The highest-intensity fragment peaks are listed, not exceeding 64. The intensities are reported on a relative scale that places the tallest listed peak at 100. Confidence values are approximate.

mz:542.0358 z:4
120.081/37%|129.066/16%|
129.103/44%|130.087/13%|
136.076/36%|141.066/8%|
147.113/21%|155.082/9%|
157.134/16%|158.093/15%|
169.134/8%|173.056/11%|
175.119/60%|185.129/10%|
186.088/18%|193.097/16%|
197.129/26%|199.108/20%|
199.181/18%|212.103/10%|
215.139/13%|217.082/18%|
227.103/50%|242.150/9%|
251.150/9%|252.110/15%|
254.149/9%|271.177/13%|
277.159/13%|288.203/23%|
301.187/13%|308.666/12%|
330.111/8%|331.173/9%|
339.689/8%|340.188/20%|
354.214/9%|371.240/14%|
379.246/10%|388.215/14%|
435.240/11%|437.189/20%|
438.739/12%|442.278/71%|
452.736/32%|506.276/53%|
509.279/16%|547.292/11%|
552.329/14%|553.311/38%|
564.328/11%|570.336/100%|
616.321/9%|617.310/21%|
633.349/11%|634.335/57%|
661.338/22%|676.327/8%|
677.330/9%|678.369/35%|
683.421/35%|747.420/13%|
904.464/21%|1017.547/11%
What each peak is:
  175.12 y1 +R
  288.20 y2 +L
  435.24 y3 +M(ox)
  506.28 y4 +A
  634.34 y5 +Q
  747.42 y6 +I
  379.25 b3 +KIH
  564.33 b5 +NA
  678.37 b6 +N
  339.69 b6 2+
  388.22 b7 2+ +P
  904.46 b8 +E
  452.74 b8 2+
  1017.55 b9 +L
  509.28 b9 2+
  617.31 b11 2+ +TD
  158.09 y1-NH3
  271.18 y2-NH3
  371.24 y3-CH4SO
  442.28 y4-CH4SO
  570.34 y5-CH4SO
  683.42 y6-CH4SO
  661.34 b6-NH3
  331.17 b6-NH3 2+
  340.19 int PEL
  437.19 int HNAN
Suggested sequence: KIHNANPELTDGQIQAM(ox)LR
Assignment confidence: 99%
Formula: C91H153N29O30S
Monoisotopic mass: 2164.1059 Da
Precursor error: +3.8 ppm
Bond coverage: 13 of 18
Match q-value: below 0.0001
Protein's organism: Homo sapiens

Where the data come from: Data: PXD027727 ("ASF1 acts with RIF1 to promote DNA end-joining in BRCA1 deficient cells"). Derived from Homo sapiens. Conditions of this sample: strain: HEK293T; material: cells; genotype: overexpression of SFB-tagged ASF1A; treatment: bait: SFB-ASF1A; extract: tandem affinity purification. Protease for the digest: trypsin. For these measurements the instrument was Q Exactive HF and fragmentation was done by HCD.